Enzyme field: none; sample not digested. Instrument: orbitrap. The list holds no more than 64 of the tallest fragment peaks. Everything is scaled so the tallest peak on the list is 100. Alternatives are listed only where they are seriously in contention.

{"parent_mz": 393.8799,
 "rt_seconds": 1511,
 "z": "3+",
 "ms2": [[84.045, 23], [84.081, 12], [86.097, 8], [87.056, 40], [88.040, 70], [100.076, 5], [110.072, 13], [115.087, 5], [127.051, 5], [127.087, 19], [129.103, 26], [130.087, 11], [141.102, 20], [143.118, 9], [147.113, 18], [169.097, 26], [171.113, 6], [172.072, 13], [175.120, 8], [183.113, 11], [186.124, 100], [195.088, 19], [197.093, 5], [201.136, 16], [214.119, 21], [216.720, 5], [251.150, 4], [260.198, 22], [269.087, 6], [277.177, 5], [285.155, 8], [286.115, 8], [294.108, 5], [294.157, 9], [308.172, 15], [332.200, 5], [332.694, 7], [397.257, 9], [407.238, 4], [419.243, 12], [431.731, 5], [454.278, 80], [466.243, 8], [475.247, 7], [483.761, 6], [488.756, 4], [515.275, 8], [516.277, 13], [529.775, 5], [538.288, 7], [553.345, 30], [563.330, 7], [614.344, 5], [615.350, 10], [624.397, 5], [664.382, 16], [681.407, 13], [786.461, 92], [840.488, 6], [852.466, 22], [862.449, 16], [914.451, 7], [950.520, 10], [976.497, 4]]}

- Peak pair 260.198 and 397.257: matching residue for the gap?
  Between the peaks lies a gap of 137.059, matching histidine (H), for which the residue mass is 137.059.

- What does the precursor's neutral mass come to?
  The expression (m/z − 1.00728) × 3 evaluates to 1178.618 Da.

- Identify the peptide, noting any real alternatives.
  NVNGNQVGHLK
Estimated probability: 0.99

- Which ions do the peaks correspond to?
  {"186.12": "a2", "454.28": "y4", "87.06": "a1", "553.35": "y5", "129.10": "y1-H2O", "84.05": "imm Q-NH3", "852.47": "y8", "260.20": "y2", "214.12": "b2", "195.09": "internal GH", "147.11": "y1", "664.38": "y6-NH3", "308.17": "internal GHL", "110.07": "imm H", "681.41": "y6", "172.07": "internal NG", "84.08": "imm K-NH3", "130.09": "y1-NH3", "294.16": "internal VGH", "397.26": "y3", "86.10": "imm L/I", "286.12": "internal NGN", "285.16": "internal QVG", "332.69": "y6-NH3^2", "475.25": "y9-NH3^2", "483.76": "y9^2", "197.09": "b2-NH3", "277.18": "y5^2", "407.24": "internal VGHL", "251.15": "internal HL"}